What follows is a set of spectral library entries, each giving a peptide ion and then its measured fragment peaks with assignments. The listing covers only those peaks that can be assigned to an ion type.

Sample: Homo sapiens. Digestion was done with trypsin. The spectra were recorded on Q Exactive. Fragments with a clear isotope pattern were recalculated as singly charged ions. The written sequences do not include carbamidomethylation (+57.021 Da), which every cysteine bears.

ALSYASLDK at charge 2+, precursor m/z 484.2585
129.103;40 y1-H2O | 130.087;18 y1-NH3 | 136.077;55 immonium Y | 147.114;36 y1
157.135;100 a2 | 185.130;23 b2 | 244.132;7 y2-H2O | 244.166;6 a3
254.150;12 b3-H2O | 262.142;49 y2 | 304.131;8 int. SYA-H2O | 316.151;6 int. SLD
322.142;19 int. SYA | 375.226;12 y3 | 462.259;23 y4 | 533.296;26 y5
696.361;8 y6 | 783.393;29 y7
Certainty: very high

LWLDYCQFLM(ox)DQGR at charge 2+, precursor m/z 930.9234
120.082;36 immonium F | 136.077;45 immonium Y | 159.093;44 immonium W | 175.120;30 y1
232.142;15 y2 | 272.178;95 a2 | 300.173;100 b2 | 343.175;11 y3-NH3
360.201;73 y3 | 392.186;17 int. LDY | 415.201;14 int. WLD | 475.229;19 y4
558.267;19 y5-CH4SO | 622.265;18 y5 | 671.353;21 y6-CH4SO | 735.352;13 y6
818.422;38 y7-CH4SO | 882.418;28 y7 | 946.480;31 y8-CH4SO | 992.478;15 y8-H2O
1010.482;9 y8 | 1106.512;63 y9-CH4SO | 1170.522;15 y9 | 1269.577;51 y10-CH4SO
1384.609;91 y11-CH4SO | 1448.603;27 y11 | 1497.690;67 y12-CH4SO | 1561.696;13 y12
Certainty: very high

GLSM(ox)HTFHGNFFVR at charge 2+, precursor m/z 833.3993
120.082;12 immonium F | 143.119;15 a2 | 171.114;14 b2 | 175.120;55 y1
240.137;11 b3-H2O | 258.147;12 b3 | 404.229;37 y3-NH3 | 421.258;10 y3
579.295;9 b6-CH4SO | 739.394;61 y6 | 859.430;10 y7-NH3 | 876.453;79 y7
1023.523;92 y8 | 1124.569;100 y9 | 1243.621;24 y10-H2O | 1261.634;51 y10
1344.670;7 y11-CH4SO
Certainty: very high